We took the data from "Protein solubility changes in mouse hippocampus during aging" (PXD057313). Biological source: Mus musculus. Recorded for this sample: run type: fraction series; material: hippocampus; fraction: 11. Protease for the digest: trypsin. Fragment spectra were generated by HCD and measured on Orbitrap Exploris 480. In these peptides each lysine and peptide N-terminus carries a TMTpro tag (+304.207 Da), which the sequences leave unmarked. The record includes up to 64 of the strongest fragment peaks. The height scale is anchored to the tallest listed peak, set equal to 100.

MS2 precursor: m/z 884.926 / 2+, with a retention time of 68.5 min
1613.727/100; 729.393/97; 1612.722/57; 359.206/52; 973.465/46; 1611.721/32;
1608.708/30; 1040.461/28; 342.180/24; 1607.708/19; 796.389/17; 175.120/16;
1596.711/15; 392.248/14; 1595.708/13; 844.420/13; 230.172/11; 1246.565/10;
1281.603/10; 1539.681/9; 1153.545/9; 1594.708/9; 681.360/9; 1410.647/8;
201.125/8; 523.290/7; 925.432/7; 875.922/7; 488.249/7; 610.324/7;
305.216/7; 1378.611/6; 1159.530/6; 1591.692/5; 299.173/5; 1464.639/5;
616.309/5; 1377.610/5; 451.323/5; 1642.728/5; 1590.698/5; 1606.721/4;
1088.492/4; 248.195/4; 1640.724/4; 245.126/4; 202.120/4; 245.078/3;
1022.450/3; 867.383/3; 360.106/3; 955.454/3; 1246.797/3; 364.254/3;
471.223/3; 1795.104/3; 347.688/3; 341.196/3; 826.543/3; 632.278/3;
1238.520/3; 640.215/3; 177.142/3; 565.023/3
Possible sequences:
* SMSADEDLQEPSR - 99%
Monoisotopic mass: 1767.8270 Da; Share of listed intensity explained: 54%; Backbone bonds with an ion: 11 of 12; Species: Mus musculus; Observed mass: 1767.837 Da; Order not shown by the fragments: P11-S12
Identified fragments:
175.120  y1
245.078  DE internal
245.126  y2-17
305.216  intact tag
341.196  y3-18
342.180  y3-17
359.206  y3
360.106  DED internal
364.254  a1
392.248  b1
471.223  y4-17
488.249  y4
523.290  b2
610.324  b3
616.309  y5
681.360  b4
729.393  y6
796.389  b5
844.420  y7
875.922  precursor-18^2+
925.432  b6
955.454  y8-18
973.465  y8
1022.450  b7-18
1040.461  b7
1088.492  y9
1153.545  b8
1159.530  y10
1246.565  y11
1281.603  b9
1377.610  y12
1378.611  y12 isotope
1410.647  b10